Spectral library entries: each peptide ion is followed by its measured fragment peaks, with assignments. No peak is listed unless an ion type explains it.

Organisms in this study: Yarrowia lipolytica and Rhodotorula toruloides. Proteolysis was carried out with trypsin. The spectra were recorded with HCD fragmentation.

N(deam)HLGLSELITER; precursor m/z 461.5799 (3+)
405.207 = 100 y3
518.291 = 91 y4
752.355 = 52 b7
865.439 = 32 b8
631.375 = 31 y5
734.345 = 30 b7-H2O
536.281 = 20 b5
175.118 = 16 y1
605.302 = 15 b6-H2O
623.313 = 9 b6
304.160 = 9 y2
259.649 = 7 y4 2+
423.197 = 7 b4
847.431 = 7 b8-H2O
199.179 = 7 int. LI-CO
366.176 = 7 b3
253.092 = 6 b2
225.097 = 6 a2
500.279 = 6 y4-H2O
199.070 = 5 int. SE-H2O
760.417 = 5 y6
367.675 = 5 b7-H2O 2+
508.286 = 4 a5
217.080 = 4 int. SE
724.362 = 4 a7
388.181 = 3 y3-NH3
837.442 = 3 a8
742.405 = 3 y6-H2O
312.158 = 2 b6 2+
376.681 = 2 b7 2+
316.191 = 2 y5 2+
215.138 = 2 int. IT
227.174 = 2 int. LI
203.105 = 2 y3 2+
231.096 = 2 int. TE
613.361 = 2 y5-H2O
387.196 = 2 y3-H2O
348.165 = 2 b3-H2O
501.270 = 2 y4-NH3
287.134 = 2 y2-NH3
197.127 = 2 int. IT-H2O
395.202 = 1 a4
189.086 = 1 int. SE-CO
307.186 = 1 y5-H2O 2+
110.070 = 1 imm(H)
Reliability: almost certain, 98%

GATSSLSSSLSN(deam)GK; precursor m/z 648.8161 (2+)
780.372 = 100 y8
980.483 = 42 y10
893.456 = 38 y9
639.807 = 25 parent-H2O 2+
147.113 = 24 y1
693.344 = 22 y7
230.111 = 22 b3
204.134 = 21 y2
319.161 = 17 y3
129.102 = 10 y1-H2O
Reliability: almost certain, 98%

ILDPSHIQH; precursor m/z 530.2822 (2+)
718.364 = 100 y6
833.390 = 79 y7
199.180 = 74 a2
359.686 = 59 y6 2+
417.200 = 43 y7 2+
227.175 = 33 b2
156.077 = 27 y1
342.203 = 24 b3
473.742 = 22 y8 2+
946.473 = 18 y8
563.295 = 14 int. PSHIQ
904.487 = 13 b8
110.071 = 12 imm(H)
621.311 = 9 y5
534.279 = 8 y4
435.236 = 7 int. PSHI
284.134 = 6 y2
397.219 = 6 y3
322.152 = 5 int. PSH
521.277 = 5 parent-H2O 2+
776.432 = 5 b7
663.345 = 4 b6
267.109 = 4 y2-NH3
379.208 = 4 y3-H2O
229.118 = 3 int. LD
700.351 = 3 y6-H2O
437.176 = 3 int. DPSH
266.123 = 3 y2-H2O
251.151 = 2 int. HI
Reliability: almost certain, 99%